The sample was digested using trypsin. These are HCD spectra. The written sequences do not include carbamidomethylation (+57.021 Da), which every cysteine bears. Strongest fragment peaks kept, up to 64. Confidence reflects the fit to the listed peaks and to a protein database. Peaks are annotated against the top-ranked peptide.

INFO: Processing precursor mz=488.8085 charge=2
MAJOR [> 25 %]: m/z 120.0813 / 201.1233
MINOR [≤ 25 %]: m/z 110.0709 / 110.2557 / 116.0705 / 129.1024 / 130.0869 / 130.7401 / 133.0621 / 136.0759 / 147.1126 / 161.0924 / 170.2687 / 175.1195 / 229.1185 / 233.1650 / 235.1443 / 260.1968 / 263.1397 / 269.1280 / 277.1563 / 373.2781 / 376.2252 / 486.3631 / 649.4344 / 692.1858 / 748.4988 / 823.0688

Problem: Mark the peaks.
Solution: 147.1126 (y1); 260.1968 (y2); 373.2781 (y3); 486.3631 (y4); 649.4344 (y5); 748.4988 (y6); 229.1185 (b2); 129.1024 (y1-H2O); 130.0869 (y1-NH3); 201.1233 (a2); 235.1443 (VY-CO internal); 263.1397 (VY internal); 277.1563 (YI internal); 376.2252 (IVY internal); 136.0759 (Y immonium)

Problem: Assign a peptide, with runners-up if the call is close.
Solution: DIVYIILK [high]

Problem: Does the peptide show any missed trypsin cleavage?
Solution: None were missed.